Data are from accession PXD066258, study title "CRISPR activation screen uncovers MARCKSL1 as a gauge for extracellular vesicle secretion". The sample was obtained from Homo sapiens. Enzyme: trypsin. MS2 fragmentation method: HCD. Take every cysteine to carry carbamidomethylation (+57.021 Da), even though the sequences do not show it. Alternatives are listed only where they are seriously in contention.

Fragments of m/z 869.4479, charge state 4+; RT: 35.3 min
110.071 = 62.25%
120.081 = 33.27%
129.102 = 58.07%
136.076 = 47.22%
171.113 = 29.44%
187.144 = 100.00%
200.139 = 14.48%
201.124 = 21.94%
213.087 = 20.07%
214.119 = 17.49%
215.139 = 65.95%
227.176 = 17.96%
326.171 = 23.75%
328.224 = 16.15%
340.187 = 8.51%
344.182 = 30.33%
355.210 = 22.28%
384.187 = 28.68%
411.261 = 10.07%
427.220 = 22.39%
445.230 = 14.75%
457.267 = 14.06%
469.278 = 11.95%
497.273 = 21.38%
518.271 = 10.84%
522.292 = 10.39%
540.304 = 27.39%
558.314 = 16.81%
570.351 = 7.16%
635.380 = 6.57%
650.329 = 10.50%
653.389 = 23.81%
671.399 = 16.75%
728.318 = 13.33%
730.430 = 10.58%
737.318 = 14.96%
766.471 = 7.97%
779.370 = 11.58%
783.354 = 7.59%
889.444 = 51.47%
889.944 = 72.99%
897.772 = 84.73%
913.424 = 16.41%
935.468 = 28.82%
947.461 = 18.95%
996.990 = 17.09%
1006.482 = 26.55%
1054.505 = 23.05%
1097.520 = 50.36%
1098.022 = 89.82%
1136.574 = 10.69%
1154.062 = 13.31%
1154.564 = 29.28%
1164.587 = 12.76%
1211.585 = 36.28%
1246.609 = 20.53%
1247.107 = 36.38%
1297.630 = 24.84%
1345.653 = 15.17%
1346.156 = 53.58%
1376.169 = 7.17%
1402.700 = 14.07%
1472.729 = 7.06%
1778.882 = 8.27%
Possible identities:
1. TLETLLLPTANISDVDPAHAQ[+0.9840]HYQDVLYHAK (65%)
2. TLETLLLPTANISDVDPAHAQHYQ[+0.9840]DVLYHAK (5%)
Localization is not certain.
Peak annotations, taking the likeliest candidate:
- y3 +HAK, 355.210
- y4 +Y, 518.271
- y6 +VL, 730.430
- y9 +YQD, 1136.574
- y11 +Q[+0.9840]H, 1402.700
- y15, 1778.882
- y15(2+), 889.944
- y16(2+) +D, 947.461
- y17(2+) +V, 996.990
- y18(2+) +D, 1054.505
- y19(2+) +S, 1098.022
- y20(2+) +I, 1154.564
- y21(2+) +N, 1211.585
- y22(2+) +A, 1247.107
- y23(2+) +T, 1297.630
- y24(2+) +P, 1346.156
- y24(3+), 897.772
- y25(3+) +L, 935.468
- b2 +TL, 215.139
- b3 +E, 344.182
- b4 +T, 445.230
- b5 +L, 558.314
- b6 +L, 671.399
- y1-H2O, 129.102
- y2-H2O, 200.139
- y2-NH3, 201.124
- b3-H2O, 326.171
- b4-H2O, 427.220
- b5-H2O, 540.304
- b6-H2O, 653.389
- b7-H2O, 766.471
- a2, 187.144
- int(DP), 213.087
- int(LL), 227.176
- int(TLL), 328.224
- int(LETL), 457.267
- int(PTANI), 497.273
- Imm-H, 110.071
- Imm-Y, 136.076